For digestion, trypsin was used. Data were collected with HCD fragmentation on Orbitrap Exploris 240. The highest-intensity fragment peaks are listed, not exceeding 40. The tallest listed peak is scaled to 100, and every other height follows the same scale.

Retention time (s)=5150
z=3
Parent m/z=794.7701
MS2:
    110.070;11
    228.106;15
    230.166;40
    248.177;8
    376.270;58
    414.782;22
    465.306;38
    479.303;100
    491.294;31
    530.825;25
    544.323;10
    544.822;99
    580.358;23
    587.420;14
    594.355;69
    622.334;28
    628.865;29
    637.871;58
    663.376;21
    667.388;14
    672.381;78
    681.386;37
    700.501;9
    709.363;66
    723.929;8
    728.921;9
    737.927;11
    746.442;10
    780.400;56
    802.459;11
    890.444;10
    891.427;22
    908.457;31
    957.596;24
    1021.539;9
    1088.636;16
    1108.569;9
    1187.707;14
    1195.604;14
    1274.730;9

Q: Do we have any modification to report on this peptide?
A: Yes, a TMT 6/10/11-plex tag on the N-terminus, a TMT 6/10/11-plex tag on K1 and a TMT 6/10/11-plex tag on K15.

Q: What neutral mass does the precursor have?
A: (m/z − 1.00728) × 3 = 2381.288 Da.

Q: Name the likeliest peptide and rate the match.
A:
1. (+229.16)-K(+229.16)LQEMVSSIQASMDK(+229.16) | secure, 99%

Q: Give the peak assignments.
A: 479.303 is b4^2, 544.822 is b5^2, 672.381 is b8-H2O^2, 594.355 is b6^2, 709.363 is y4, 376.270 is y1, 637.871 is b7^2, 780.400 is y5, 230.166 is tag ion, 681.386 is b8^2, 491.294 is y2, 908.457 is y6, 628.865 is b7-H2O^2, 622.334 is y3, 957.596 is b4, 891.427 is y6-NH3, 414.782 is b3^2, 1088.636 is b5, 587.420 is b1, 1195.604 is y9, 1187.707 is b6, 737.927 is b9^2, 890.444 is y6-H2O, 728.921 is b9-H2O^2, 1274.730 is b7, 1021.539 is y7, 700.501 is b2, 1108.569 is y8